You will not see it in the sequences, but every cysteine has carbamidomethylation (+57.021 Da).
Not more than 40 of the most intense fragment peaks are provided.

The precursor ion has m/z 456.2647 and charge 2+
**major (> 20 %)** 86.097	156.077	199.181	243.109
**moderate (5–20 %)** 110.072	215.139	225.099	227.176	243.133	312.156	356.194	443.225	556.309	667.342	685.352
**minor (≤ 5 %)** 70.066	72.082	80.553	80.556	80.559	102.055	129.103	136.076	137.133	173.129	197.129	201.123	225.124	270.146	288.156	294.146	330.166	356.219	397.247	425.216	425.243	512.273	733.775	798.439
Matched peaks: 86.10 is imm. L/I, 102.06 is imm. E, 110.07 is imm. H, 156.08 is y1+, 173.13 is LS-CO internal, 199.18 is a2+, 201.12 is LS internal, 215.14 is IE-CO internal, 225.10 is y2-H2O+, 225.12 is IE-H2O internal, 227.18 is b2+, 243.11 is y2+, 243.13 is IE internal, 270.15 is SLS-H2O internal, 288.16 is SLS internal, 312.16 is ELS-H2O internal, 330.17 is ELS internal, 356.19 is y3+, 356.22 is b3+, 425.22 is y4-H2O+, 443.23 is y4+, 556.31 is y5+, 667.34 is y6-H2O+, 685.35 is y6+, 798.44 is y7+
Peptide: IIELSLSH, 99%
PTMs: none
Chemical formula: C41H70N10O13
Theoretical neutral mass: 910.5124 Da
Intensity explained: 94%
Bonds covered: 7 of 7
Protein match: Tetratricopeptide repeat protein (FUT82_07230, A0A0B7GUI4)
Location: 216-223
Precursor neutral mass: 910.515 Da
Residues whose order the peaks leave open: none

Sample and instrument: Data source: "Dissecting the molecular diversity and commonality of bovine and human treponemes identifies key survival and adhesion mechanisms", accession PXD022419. Sample conditions: organism: Treponema phagedenis; material: cell pellet. Cleaved with trypsin. These spectra were measured on Q Exactive.